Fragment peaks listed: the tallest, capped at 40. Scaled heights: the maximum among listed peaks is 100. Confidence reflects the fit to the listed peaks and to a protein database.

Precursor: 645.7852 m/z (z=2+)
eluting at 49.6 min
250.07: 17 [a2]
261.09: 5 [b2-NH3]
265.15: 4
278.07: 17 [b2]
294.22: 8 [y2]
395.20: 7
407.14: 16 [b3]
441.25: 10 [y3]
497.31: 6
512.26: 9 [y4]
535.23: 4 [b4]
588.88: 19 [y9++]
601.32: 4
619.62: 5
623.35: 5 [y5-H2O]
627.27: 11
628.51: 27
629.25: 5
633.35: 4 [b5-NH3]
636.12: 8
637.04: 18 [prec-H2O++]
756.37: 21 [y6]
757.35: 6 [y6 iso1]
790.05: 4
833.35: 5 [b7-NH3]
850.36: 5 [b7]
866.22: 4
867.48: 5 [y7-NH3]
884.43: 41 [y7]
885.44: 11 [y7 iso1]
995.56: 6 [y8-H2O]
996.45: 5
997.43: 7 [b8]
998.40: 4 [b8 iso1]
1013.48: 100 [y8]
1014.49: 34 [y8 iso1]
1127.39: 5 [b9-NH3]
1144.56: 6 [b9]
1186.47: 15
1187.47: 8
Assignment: NYEQDEAFFK - confident
Mods: none
Monoisotopic mass: 1289.5564 Da
Matched intensity: 78%
Cleavages seen: 8 of 9
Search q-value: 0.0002
Protein: DUF3866 family protein (CD630_12190, Q18B83)
Protein positions: 334-343
Protein's organism: Clostridioides difficile
Observed mass: 1289.556 Da
Order not shown by the fragments: D5-E6

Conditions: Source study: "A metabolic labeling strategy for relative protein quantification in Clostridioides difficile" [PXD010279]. The sample originates from Clostridioides difficile 630. Experimental condition: strain: 630Δerm; material: cells; extract: cytosolic protein fraction; medium: brain heart infusion (BHI) complex medium; time: late exponential phase; internal standard: 15N-labelled cells grown on 15N-CDCM. The proteins were cleaved with trypsin. Setup: LTQ Orbitrap Velos, CID. Fragment masses are of low resolution, good to about 0.5 m/z.